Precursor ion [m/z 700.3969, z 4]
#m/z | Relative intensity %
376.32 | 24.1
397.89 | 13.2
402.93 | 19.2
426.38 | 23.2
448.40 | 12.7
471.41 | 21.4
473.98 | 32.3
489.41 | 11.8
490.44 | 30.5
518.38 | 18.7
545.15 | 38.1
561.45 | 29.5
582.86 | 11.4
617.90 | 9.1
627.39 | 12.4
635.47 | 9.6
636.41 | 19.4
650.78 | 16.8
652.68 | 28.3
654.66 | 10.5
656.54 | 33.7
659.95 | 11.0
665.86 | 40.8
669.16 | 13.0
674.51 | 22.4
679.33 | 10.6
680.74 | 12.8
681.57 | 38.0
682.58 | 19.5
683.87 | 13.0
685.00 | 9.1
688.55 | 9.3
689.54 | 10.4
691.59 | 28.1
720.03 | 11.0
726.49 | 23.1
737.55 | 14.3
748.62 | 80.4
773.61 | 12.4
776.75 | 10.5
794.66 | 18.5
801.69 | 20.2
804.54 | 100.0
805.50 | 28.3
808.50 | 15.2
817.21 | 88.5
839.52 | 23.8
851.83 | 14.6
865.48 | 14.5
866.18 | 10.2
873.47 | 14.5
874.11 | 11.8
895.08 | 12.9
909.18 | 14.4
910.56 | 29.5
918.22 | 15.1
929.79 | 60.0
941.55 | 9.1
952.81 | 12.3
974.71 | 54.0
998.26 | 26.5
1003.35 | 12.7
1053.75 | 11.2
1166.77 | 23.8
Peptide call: [+229.1629]-QLPLLTSALHGLQQQHPAFSGVAR (prob. 0.99)
Molecular formula: C123[13C]4H205N36[15N]O34
Theoretical neutral mass: 2797.5554 Da
Mass error: +1.1 ppm
Intensity explained: 52%
Bonds covered: 14 of 23
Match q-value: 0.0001
From protein: Nucleolar protein 6 (NOL6, Q9H6R4)
Stretches of unproven order: Q1-L4, P17-A18, S20-R24
Peak annotations: 489.41 y5, 636.41 y6, 804.54 y8, 402.93 y8++, 941.55 y9, 720.03 y13++, 748.62 y14++, 817.21 y15++, 545.15 y15+++, 873.47 y16++, 909.18 y17++, 952.81 y18++, 1003.35 y19++, 681.57 b4, 794.66 b5, 1053.75 b8, 1166.77 b9, 652.68 b10++, 737.55 b12++, 801.69 b13++, 929.79 b15++, 998.26 b16++, 665.86 b16+++, 682.58 b4 13C, 805.50 y8 13C

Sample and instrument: organism=Homo sapiens. Experimental condition: run type: fraction series; strain: Jurkat; material: cells; health: T-cell acute lymphoblastic leukemia cell line; time: 4 hours; tmt channels: vehicle (DMSO) x3, ALV1 1 µM, ALV2 1 µM; fraction: 12. Proteolysis was carried out with trypsin. MS2 spectra: CID, acquired on Orbitrap Fusion Lumos. The fragment scans are low resolution (about ±0.5 m/z).